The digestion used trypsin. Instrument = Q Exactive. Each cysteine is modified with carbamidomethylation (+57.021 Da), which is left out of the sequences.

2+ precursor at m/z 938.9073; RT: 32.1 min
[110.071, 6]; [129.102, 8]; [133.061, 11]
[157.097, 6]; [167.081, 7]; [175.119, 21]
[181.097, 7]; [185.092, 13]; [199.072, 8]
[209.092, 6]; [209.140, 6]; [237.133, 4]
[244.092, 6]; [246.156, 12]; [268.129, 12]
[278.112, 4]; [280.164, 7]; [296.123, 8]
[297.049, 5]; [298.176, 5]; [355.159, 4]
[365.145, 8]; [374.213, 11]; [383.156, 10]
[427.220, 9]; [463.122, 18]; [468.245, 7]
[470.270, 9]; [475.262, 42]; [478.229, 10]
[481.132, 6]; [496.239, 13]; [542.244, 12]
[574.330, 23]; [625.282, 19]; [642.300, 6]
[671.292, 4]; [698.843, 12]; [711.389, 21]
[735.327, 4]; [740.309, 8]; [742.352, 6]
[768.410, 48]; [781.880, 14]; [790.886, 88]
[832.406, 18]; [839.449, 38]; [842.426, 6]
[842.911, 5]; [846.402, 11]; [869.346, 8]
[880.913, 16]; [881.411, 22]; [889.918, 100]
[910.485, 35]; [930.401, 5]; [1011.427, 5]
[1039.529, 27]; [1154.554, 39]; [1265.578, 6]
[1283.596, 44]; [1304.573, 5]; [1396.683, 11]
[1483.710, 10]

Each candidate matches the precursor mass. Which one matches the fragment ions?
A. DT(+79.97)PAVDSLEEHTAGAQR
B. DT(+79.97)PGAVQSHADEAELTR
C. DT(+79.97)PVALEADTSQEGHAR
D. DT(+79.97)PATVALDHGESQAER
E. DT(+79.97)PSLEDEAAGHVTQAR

The answer is E. Tally of matched b and y ions: 7 for A, 6 for B, 7 for C, 6 for D and 19 for E.

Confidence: high
Fragment matches:
- 110.071: imm. H
- 157.097: PS-CO internal
- 167.081: PS-H2O internal
- 175.119: y(1)
- 185.092: PS internal
- 199.072: b(2)-H3PO4
- 209.140: HV-CO internal
- 237.133: HV internal
- 246.156: y(2)
- 280.164: PSL-H2O internal
- 296.123: b(3)-H3PO4
- 297.049: b(2)
- 298.176: PSL internal
- 374.213: y(3)
- 383.156: b(4)-H3PO4
- 427.220: PSLE internal
- 463.122: b(4)-H2O
- 475.262: y(4)
- 481.132: b(4)
- 496.239: b(5)-H3PO4
- 542.244: PSLED internal
- 574.330: y(5)
- 625.282: b(6)-H3PO4
- 642.300: y(12)²⁺
- 671.292: PSLEDE internal
- 698.843: y(13)²⁺
- 711.389: y(6)
- 740.309: b(7)-H3PO4
- 768.410: y(7)
- 781.880: y(15)-H2O²⁺
- 790.886: y(15)²⁺
- 832.406: y(16)-H3PO4²⁺
- 839.449: y(8)
- 869.346: b(8)-H3PO4
- 889.918: prec-H3PO4²⁺
- 910.485: y(9)
- 930.401: prec-NH3²⁺
- 1011.427: b(10)-H3PO4
- 1039.529: y(10)
- 1154.554: y(11)
- 1265.578: y(12)-H2O
- 1283.596: y(12)
- 1304.573: b(13)-H3PO4
- 1396.683: y(13)
- 1483.710: y(14)